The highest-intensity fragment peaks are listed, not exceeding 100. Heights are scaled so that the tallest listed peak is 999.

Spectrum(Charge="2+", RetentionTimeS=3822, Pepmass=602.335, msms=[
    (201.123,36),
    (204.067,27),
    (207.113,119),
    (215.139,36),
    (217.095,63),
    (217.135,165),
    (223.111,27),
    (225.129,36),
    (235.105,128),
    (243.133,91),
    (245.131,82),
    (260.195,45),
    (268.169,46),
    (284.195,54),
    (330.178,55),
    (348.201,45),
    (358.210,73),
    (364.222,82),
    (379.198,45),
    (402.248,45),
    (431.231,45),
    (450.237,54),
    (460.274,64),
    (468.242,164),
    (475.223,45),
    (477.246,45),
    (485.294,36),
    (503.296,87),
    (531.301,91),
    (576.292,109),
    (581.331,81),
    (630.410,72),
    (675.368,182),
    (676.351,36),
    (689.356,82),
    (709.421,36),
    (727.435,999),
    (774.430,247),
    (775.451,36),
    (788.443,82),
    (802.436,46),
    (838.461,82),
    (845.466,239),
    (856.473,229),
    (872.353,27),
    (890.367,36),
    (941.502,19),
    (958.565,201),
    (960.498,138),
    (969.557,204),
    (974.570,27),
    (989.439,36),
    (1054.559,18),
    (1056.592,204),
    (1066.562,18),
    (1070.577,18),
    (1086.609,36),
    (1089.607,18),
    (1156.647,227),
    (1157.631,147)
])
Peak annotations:
y2	260.195
y4	460.274
y7	727.435
y7(2+)	364.222
y8	856.473
y9	969.557
y9(2+)	485.294
y10	1056.592
b2	235.105
y7-H2O	709.421
y8-H2O	838.461
b2-H2O	217.095
b3-H2O	330.178
a2	207.113
internal PVAAE	468.242
Peptide: FSLEPVAAELK (99%)
PTMs: none; Formula: C56H90N12O17; Share of listed intensity explained: 43%; Measured neutral mass: 1202.655 Da

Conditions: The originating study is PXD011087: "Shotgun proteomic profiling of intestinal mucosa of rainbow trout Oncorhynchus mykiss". Origin (species): Oncorhynchus mykiss. Proteins were proteolysed with trypsin. The instrument in this experiment was TripleTOF 5600.